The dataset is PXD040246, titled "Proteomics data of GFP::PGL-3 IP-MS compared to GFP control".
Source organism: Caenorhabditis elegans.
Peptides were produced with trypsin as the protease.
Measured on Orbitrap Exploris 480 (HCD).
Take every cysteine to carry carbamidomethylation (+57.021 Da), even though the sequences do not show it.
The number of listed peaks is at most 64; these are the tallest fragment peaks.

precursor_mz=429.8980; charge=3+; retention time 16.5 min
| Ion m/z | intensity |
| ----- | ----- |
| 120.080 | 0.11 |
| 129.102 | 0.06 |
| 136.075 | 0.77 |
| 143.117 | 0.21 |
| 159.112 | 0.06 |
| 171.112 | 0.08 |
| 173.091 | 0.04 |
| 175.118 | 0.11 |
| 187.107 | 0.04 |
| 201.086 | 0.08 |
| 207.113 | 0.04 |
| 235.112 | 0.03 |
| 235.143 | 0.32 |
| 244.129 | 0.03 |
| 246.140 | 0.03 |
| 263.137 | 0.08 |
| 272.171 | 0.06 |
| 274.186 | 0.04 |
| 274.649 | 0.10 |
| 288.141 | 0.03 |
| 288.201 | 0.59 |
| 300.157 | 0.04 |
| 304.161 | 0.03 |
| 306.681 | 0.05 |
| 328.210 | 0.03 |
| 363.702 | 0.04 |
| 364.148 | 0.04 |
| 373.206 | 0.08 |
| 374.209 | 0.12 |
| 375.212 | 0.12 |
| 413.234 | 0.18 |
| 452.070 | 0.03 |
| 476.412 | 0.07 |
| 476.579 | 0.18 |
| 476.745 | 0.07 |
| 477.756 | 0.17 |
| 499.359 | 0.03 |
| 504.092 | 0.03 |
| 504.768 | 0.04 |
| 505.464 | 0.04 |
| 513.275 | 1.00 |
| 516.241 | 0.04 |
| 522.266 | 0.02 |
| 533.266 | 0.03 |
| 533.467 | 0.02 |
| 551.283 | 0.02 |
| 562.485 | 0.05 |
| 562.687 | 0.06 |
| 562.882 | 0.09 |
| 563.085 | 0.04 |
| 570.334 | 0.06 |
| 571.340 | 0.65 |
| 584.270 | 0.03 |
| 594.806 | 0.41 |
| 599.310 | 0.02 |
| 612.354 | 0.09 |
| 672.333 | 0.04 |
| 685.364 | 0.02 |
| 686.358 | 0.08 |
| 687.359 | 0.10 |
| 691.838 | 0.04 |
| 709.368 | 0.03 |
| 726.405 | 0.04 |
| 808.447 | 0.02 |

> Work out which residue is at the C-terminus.
Arginine, R.

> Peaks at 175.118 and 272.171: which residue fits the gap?
A residue mass of 97.053, that of proline (P), matches the observed gap of 97.053.

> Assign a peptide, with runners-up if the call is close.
{"VYAEVNPSRPR": "99%"}

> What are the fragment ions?
  136.075 Imm-Y
  173.091 internal-AE-CO
  175.118 y1
  201.086 internal-AE
  235.143 a2
  263.137 b2
  272.171 y2
  306.681 y5^2+
  363.702 y6^2+
  364.148 internal-YAE
  413.234 y7^2+
  477.756 y8^2+
  513.275 y9^2+
  594.806 y10^2+
  612.354 y5
  709.368 y6-NH3

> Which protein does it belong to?
Casein kinase II subunit alpha (kin-3, P18334), residues 10 to 20.

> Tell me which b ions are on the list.
b2.

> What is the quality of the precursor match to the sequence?
The deviation from the calculated m/z of 429.8983 is -0.7 ppm.

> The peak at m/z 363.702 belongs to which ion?
The ion at m/z 363.702 is y6^2+, corresponding to the last 6 residues (NPSRPR), charge 2+.